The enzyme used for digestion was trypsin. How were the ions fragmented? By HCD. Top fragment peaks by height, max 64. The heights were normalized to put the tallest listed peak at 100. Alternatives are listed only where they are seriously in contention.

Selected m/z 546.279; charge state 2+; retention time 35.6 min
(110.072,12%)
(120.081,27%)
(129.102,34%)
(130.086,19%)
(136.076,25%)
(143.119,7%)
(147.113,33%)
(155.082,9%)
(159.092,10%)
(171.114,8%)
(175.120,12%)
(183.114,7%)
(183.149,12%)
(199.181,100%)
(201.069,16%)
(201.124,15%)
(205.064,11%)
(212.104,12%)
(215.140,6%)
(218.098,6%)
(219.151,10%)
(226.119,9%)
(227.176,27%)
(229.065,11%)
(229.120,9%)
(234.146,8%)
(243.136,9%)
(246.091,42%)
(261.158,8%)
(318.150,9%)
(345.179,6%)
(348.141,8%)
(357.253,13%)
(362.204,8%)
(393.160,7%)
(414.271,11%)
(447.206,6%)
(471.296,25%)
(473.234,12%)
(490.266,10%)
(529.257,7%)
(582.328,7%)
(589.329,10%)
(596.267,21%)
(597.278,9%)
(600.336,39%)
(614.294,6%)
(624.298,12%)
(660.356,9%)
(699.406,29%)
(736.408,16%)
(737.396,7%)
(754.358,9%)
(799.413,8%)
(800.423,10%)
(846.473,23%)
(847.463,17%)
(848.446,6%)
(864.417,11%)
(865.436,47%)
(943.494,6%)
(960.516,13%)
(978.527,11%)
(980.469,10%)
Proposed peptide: MNFVEGGPIK (prob. 99%)
Modified residues: none
Formula: C49H78N12O14S
Theoretical neutral mass: 1090.5481 Da
Intensity explained: 37%
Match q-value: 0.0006
Assignments:
(110.072,12%) (unknown)
(120.081,27%) (immonium F)
(129.102,34%) (y1-18)
(130.086,19%) (y1-17)
(136.076,25%) (unknown)
(143.119,7%) (unknown)
(147.113,33%) (y1)
(155.082,9%) (unknown)
(159.092,10%) (unknown)
(171.114,8%) (unknown)
(175.120,12%) (unknown)
(183.114,7%) (unknown)
(183.149,12%) (unknown)
(199.181,100%) (unknown)
(201.069,16%) (unknown)
(201.124,15%) (unknown)
(205.064,11%) (unknown)
(212.104,12%) (int GGP)
(215.140,6%) (unknown)
(218.098,6%) (a2)
(219.151,10%) (unknown)
(226.119,9%) (unknown)
(227.176,27%) (unknown)
(229.065,11%) (b2-17)
(229.120,9%) (unknown)
(234.146,8%) (unknown)
(243.136,9%) (unknown)
(246.091,42%) (b2)
(261.158,8%) (unknown)
(318.150,9%) (unknown)
(345.179,6%) (unknown)
(348.141,8%) (unknown)
(357.253,13%) (y3)
(362.204,8%) (unknown)
(393.160,7%) (b3)
(414.271,11%) (y4)
(447.206,6%) (unknown)
(471.296,25%) (y5)
(473.234,12%) (unknown)
(490.266,10%) (unknown)
(529.257,7%) (unknown)
(582.328,7%) (y6-18)
(589.329,10%) (unknown)
(596.267,21%) (unknown)
(597.278,9%) (unknown)
(600.336,39%) (y6)
(614.294,6%) (unknown)
(624.298,12%) (unknown)
(660.356,9%) (unknown)
(699.406,29%) (y7)
(736.408,16%) (unknown)
(737.396,7%) (unknown)
(754.358,9%) (unknown)
(799.413,8%) (unknown)
(800.423,10%) (unknown)
(846.473,23%) (y8)
(847.463,17%) (unknown)
(848.446,6%) (unknown)
(864.417,11%) (unknown)
(865.436,47%) (unknown)
(943.494,6%) (y9-17)
(960.516,13%) (y9)
(978.527,11%) (unknown)
(980.469,10%) (unknown)